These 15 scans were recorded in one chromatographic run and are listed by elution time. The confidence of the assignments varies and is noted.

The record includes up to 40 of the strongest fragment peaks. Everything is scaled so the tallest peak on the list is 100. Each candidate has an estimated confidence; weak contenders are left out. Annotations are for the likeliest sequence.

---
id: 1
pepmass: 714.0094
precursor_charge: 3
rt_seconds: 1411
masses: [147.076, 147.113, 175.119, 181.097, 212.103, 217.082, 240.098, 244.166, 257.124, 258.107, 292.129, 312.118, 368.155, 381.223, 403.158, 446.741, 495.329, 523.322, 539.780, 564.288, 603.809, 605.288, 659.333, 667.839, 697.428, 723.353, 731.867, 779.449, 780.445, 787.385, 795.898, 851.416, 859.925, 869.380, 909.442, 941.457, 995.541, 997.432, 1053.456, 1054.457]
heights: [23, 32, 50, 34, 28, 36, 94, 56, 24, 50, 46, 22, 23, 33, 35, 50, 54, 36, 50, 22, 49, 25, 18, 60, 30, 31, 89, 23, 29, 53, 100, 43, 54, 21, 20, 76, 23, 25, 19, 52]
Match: unknown

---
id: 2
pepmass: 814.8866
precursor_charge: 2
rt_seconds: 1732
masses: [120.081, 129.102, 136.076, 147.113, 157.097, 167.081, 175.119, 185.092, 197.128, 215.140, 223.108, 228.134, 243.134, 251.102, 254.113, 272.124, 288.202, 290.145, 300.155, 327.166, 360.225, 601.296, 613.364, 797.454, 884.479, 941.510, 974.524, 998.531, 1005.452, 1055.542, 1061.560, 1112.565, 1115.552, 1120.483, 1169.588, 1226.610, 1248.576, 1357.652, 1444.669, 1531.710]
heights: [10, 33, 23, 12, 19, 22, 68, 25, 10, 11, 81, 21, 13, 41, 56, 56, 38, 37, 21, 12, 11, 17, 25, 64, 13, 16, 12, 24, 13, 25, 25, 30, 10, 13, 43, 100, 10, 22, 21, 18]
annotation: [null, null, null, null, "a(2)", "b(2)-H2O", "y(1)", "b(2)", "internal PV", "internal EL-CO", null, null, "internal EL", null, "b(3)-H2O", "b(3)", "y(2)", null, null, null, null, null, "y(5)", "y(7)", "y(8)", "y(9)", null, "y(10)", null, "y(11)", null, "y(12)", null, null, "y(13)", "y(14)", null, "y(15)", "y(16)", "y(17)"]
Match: PSSMGGGGGGSPSPVELR, probability 99%
Modifications: none; Precursor mass error: -2.3 ppm; Matched intensity: 64%; Cleavages seen: 14 of 17; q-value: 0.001; Taxon: Homo sapiens

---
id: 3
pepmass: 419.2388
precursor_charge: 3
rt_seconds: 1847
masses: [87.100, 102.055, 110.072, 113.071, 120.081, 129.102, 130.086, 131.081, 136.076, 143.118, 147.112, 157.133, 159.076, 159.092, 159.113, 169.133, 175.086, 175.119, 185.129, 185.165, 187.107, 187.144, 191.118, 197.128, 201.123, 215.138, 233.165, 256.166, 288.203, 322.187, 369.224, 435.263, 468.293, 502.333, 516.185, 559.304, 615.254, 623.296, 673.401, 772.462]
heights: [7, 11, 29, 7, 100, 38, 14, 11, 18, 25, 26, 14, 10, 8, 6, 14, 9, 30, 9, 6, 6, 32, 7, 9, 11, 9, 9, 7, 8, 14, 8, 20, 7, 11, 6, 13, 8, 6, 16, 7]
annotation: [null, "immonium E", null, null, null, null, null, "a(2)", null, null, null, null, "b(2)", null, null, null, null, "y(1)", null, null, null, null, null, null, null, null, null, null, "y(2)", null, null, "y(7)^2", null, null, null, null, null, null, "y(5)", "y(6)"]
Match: GTLDPVEK(cam)ALR, probability 65% / GTLDPVE(cam)KALR, probability 5%
The site of the modification is ambiguous.

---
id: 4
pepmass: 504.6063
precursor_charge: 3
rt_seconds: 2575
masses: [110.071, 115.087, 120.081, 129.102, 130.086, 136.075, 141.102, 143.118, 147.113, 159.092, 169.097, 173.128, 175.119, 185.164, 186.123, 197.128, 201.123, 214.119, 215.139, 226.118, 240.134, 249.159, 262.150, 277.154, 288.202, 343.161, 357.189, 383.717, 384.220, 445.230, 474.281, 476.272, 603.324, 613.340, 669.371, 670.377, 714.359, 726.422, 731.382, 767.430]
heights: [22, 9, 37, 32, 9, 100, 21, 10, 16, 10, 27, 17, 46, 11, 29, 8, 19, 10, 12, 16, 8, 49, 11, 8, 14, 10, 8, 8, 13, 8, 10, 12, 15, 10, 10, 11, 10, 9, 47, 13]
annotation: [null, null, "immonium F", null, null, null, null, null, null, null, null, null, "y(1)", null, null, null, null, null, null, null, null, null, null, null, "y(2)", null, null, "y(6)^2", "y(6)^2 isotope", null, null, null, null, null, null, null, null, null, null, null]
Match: LQVQEFMLSFLR isolated at M+1, probability 20% / TPEVQSRVPTLER, probability 5%
Different peptides fit this precursor.

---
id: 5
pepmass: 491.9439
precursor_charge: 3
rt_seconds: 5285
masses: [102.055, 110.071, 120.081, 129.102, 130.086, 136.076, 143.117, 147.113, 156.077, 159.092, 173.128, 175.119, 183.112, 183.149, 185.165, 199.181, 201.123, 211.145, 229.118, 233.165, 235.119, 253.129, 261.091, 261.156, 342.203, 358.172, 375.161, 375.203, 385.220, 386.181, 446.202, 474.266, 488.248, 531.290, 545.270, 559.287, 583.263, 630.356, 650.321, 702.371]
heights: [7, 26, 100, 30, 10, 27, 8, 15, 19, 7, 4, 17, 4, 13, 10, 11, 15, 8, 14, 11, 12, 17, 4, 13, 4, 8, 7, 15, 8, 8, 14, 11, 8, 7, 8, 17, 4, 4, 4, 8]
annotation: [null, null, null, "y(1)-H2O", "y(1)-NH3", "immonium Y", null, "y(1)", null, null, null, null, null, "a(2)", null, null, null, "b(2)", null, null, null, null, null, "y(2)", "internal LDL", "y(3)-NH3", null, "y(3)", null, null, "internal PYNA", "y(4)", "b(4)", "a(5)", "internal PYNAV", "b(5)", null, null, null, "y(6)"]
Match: IPYNAVLDLVNNK isolated at M+1, probability 99%
Modifications: none; Matched intensity: 40%; Cleavages seen: 8 of 12; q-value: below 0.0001; Taxon: Homo sapiens

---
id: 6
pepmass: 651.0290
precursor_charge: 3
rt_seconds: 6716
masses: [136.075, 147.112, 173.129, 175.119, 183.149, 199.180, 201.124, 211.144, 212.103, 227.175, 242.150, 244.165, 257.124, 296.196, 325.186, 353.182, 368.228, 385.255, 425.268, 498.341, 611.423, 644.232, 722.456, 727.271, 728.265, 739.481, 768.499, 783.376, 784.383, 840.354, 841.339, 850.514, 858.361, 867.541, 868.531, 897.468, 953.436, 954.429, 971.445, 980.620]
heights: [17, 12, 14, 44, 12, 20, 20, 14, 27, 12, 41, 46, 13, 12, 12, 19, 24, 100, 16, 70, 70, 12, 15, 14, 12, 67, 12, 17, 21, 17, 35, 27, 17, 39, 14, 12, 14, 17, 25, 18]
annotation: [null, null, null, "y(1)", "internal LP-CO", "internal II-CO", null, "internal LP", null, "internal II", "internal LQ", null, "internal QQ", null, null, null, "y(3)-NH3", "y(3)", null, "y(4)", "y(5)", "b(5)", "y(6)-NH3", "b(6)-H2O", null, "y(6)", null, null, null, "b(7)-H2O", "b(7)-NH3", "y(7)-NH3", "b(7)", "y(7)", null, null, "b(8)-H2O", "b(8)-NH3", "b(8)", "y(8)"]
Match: C(pyrocam)KEENTIILQQLLPLR, probability 70%

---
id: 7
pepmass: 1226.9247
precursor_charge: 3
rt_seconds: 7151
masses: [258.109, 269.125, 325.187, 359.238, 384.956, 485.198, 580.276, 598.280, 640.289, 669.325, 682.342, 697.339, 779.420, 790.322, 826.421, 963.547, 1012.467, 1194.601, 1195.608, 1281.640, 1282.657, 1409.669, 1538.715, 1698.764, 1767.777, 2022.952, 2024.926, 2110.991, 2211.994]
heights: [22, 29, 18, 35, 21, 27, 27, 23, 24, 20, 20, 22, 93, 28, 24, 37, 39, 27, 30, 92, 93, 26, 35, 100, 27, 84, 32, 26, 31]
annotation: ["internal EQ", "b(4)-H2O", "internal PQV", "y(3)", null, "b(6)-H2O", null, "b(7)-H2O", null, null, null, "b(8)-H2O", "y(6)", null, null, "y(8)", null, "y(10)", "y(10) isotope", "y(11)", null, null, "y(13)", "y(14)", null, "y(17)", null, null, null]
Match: AGGTESIVAAMTQHLTSPQVC(cam)EQSC(cam)AALC(cam)FLALR isolated at M+1, probability 50% / AGGTESIVAAMTQHLTSPQ(deam)VC(cam)EQSC(cam)AALC(cam)FLALR, probability 5%
Deamidation and a 13C precursor both add about 1 Da.

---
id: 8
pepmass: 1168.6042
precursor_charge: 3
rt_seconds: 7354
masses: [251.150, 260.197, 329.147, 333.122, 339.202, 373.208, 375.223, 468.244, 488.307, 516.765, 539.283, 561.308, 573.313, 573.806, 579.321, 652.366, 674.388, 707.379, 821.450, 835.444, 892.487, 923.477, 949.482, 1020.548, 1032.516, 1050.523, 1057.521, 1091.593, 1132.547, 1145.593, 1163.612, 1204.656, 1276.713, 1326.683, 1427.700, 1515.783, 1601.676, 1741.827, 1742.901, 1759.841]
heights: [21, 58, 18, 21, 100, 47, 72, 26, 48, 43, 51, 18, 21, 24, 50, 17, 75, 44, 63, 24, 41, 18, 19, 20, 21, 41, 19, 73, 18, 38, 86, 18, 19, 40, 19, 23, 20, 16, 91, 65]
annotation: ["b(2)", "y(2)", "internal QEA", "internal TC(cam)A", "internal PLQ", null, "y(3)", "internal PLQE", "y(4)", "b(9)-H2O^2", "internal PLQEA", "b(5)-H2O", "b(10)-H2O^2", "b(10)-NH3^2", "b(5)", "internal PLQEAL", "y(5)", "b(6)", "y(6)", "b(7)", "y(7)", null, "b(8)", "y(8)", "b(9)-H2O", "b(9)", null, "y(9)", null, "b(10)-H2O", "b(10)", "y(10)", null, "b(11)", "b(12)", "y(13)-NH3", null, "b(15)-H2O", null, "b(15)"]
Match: HLQTVQQNTIYTC(cam)ATPLQEALAQAFWIDIK isolated at M+2, probability 98%
Modifications: carbamidomethylation on C13; Matched intensity: 85%; Cleavages seen: 19 of 29; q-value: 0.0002; Taxon: Homo sapiens

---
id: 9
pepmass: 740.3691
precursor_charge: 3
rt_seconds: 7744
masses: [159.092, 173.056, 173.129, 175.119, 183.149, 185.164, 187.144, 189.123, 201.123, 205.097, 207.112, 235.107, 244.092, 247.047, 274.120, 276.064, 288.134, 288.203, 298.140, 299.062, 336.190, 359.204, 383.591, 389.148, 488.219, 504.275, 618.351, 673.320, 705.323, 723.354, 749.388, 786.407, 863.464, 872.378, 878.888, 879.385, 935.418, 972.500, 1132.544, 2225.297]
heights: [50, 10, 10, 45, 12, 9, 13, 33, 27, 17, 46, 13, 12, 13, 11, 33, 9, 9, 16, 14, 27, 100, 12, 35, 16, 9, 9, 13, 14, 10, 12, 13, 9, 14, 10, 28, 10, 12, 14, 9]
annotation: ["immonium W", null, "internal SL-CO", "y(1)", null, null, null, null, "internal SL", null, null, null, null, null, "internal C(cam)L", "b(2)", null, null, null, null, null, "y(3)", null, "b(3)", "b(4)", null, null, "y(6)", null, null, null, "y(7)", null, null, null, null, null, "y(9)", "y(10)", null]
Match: DC(cam)LVLVWSLC(cam)SVLQADPSR isolated at M+1, probability 99%
Modifications: carbamidomethylation on C2 and carbamidomethylation on C10; Matched intensity: 49%; Cleavages seen: 9 of 18; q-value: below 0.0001; Taxon: Homo sapiens

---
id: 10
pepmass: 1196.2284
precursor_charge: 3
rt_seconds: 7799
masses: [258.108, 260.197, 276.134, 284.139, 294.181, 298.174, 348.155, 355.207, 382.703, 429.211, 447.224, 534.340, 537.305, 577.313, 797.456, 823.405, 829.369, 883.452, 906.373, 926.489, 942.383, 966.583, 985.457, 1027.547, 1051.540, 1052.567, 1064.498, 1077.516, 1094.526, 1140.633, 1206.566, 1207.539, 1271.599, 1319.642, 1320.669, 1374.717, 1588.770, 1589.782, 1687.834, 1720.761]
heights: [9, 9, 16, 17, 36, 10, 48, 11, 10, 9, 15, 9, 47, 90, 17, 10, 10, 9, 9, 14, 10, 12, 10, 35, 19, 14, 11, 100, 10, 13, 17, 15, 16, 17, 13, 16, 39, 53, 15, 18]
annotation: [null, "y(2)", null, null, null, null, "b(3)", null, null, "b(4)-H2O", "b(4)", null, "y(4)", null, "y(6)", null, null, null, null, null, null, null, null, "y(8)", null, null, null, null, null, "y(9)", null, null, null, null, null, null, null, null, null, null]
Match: EAFVVEEEGVGETMTEEQSQSFLTEFINYIK isolated at M+3, probability 80% / EAFVVEEEGVGETMTEEQ(deam)SQSFLTEFINYIK isolated at M+2, probability 5%
Deamidation and a 13C precursor both add about 1 Da.
Taxon: Homo sapiens

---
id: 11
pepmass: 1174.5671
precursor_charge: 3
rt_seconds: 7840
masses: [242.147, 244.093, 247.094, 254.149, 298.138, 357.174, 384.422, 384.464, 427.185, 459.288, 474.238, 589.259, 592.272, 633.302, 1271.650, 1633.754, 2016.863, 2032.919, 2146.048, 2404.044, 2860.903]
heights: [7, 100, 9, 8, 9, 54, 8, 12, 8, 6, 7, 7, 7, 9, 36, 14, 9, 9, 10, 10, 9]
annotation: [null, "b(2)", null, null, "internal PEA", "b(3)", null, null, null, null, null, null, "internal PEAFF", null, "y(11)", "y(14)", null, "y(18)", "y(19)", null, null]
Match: DQILAGSPEAFFVLNADVC(cam)SDFPLSAMLEAHR isolated at M+1, probability 55%

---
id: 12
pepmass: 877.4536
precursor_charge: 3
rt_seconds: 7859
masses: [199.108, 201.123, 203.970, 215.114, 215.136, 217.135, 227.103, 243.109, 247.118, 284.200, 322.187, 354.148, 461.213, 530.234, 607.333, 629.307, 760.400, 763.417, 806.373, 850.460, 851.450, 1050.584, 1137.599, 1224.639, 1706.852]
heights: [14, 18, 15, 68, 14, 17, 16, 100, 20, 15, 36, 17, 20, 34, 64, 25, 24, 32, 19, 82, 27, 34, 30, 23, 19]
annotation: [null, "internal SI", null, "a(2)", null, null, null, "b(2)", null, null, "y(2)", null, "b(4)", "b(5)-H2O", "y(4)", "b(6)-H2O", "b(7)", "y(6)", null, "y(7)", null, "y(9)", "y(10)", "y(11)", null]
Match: (cam)-NAFASVILFGTNNSSSISGVWVFR, probability 40%

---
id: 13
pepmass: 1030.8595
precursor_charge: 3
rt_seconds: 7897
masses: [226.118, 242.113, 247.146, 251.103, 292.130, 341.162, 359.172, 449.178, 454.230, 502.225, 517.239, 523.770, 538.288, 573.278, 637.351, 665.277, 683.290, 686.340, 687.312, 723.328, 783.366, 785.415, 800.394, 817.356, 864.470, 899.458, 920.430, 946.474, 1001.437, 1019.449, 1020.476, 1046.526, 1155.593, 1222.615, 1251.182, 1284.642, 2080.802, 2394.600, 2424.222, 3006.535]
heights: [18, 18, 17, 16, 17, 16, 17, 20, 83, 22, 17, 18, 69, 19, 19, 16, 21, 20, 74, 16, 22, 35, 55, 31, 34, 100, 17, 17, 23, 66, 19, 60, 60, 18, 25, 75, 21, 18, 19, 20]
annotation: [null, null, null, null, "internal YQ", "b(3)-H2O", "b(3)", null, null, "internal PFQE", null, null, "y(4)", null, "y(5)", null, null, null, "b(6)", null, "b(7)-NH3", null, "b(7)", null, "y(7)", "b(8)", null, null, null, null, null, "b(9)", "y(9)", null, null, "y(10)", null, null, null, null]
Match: NPFQEAIVFVVGGGNYIEYQNLVDYIK isolated at M+1, probability 85% / NPFQEAIVFVVGGGN(deam)YIEYQNLVDYIK, probability 5%
Deamidation and a 13C precursor both add about 1 Da.
Modifications: none; Matched intensity: 50%; Cleavages seen: 10 of 26; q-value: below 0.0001; Taxon: Homo sapiens

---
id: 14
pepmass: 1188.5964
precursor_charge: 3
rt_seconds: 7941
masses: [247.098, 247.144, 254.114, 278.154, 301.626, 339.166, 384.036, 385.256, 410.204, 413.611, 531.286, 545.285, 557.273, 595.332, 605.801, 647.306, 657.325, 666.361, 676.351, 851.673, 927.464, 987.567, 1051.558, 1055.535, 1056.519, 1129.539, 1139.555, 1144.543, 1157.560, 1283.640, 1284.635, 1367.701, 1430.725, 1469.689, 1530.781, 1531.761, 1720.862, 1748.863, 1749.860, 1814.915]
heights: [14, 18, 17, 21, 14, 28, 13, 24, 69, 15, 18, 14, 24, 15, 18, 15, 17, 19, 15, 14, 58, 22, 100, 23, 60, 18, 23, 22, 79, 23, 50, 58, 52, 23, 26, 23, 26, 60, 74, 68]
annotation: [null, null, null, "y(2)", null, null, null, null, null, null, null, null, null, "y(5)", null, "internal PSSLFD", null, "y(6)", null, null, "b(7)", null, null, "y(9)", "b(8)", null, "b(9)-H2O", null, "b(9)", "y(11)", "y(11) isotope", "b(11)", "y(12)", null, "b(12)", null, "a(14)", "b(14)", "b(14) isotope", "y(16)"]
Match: RLENIWDETPLYFAPSSLFDLNFQAGFLMK isolated at M+1, probability 90%
Modifications: none; Matched intensity: 58%; Cleavages seen: 12 of 29; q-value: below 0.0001; Taxon: Homo sapiens

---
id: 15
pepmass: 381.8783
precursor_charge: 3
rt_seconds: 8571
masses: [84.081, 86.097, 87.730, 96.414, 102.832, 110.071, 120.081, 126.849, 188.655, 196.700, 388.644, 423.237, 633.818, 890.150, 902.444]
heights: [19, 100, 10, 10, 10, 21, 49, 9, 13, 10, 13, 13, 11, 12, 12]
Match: no reliable match

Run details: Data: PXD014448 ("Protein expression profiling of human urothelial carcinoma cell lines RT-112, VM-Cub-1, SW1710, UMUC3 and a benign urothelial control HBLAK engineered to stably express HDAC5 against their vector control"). Sample from Homo sapiens. Conditions of this sample: strain: VM-CUB-1; material: cultured cells; genotype: HDAC5 overexpression (lentiviral); health: urothelial carcinoma; medium: DMEM GlutaMAX with 10% fetal calf serum. Protein digestion was performed with trypsin. The mass spectrometer used was Q Exactive, with HCD as the fragmentation method.